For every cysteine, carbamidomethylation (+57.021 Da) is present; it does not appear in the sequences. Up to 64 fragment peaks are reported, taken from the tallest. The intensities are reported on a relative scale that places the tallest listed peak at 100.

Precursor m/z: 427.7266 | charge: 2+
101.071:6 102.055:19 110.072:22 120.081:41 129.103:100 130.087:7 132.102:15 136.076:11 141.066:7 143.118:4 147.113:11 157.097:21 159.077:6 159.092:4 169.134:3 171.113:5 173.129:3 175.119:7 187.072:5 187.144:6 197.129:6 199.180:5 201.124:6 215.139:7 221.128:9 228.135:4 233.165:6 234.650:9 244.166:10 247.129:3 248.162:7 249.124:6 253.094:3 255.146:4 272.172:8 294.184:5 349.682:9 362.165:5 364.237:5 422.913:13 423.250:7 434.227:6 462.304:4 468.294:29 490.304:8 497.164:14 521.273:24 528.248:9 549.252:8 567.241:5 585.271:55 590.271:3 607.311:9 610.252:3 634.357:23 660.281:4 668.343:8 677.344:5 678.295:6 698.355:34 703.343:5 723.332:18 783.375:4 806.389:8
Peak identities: imm F (120.081); a(2) (129.103); y(1)-NH3 (130.087); y(1) (147.113); b(2) (157.097); y(2) (294.184); y(6)^2 (349.682); y(5)-CH4SO (521.273); y(4) (528.248); y(5) (585.271); y(6)-CH4SO (634.357); y(6) (698.355)
Interpretation: GVIGSM(ox)FK [95%]
Modifications: oxidation on M6
Chemical formula: C38H63N9O11S
Precursor mass error: +2.2 ppm
Intensity explained: 46%
Backbone bonds with an ion: 5 of 7
Precursor neutral mass: 853.439 Da
Residues the ladder does not order: G1-V2, S5-M6
Probable second peptide in the scan: KITFLEDGETK/3 at m/z 427.56, with y(2) (248.162); y(4) (434.227); b(4) (490.304); y(5) (549.252); y(6) (678.295)

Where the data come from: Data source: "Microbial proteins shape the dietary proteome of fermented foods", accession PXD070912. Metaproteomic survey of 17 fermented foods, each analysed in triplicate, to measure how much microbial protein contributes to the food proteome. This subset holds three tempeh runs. Recorded for this sample: material: tempeh; extract: SDS lysate, S-Trap tryptic peptides. The protease here was trypsin. Which instrument and fragmentation? Orbitrap Exploris 480 and HCD.